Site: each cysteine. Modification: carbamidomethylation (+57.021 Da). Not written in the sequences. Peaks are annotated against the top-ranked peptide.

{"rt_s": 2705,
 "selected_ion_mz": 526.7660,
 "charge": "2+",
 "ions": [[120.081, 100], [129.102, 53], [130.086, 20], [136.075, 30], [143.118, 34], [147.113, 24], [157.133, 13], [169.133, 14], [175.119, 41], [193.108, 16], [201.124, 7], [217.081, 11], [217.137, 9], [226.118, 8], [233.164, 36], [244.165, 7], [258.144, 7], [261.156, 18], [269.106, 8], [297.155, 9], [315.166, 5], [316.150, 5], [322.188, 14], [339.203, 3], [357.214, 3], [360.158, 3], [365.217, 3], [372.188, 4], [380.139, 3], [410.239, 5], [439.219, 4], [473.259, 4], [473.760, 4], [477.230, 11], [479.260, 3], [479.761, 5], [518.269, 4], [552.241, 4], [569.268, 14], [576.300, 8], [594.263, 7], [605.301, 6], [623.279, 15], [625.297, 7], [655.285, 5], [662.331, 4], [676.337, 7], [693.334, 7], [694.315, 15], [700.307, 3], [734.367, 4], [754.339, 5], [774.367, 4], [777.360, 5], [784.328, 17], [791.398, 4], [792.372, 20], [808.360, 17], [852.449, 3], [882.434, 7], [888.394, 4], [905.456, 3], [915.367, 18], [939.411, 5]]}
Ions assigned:
  147.113 y_1+ +K
  905.456 y_8+
  261.156 b_2+ +FL
  477.230 b_4+ +SE
  576.300 b_5+ +V
  792.372 b_7+ +SE
  129.102 y_1-H2O+
  130.086 y_1-NH3+
  372.188 y_3-H2O+
  774.367 b_7-H2O+
  888.394 b_8-H2O+
  233.164 a_2+
  316.150 int. SEV
  120.081 Imm-F
Peptide matches: {"FLSEVSENK": "almost certain, 99%"}
Modifications: none; Elemental formula: C46H73N11O17; Theoretical neutral mass: 1051.5186 Da; Cleavages seen: 6 of 8; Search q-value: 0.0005; Observed mass: 1051.517 Da; Residues the ladder does not order: S3-E4, S6-E7

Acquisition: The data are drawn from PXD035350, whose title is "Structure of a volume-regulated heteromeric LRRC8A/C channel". The study covers Homo sapiens and Mus musculus. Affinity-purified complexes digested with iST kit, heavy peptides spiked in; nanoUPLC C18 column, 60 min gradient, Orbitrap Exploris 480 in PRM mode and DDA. Peptides were generated by digestion with trypsin. The mass spectrometer used for acquisition was Orbitrap Exploris 480.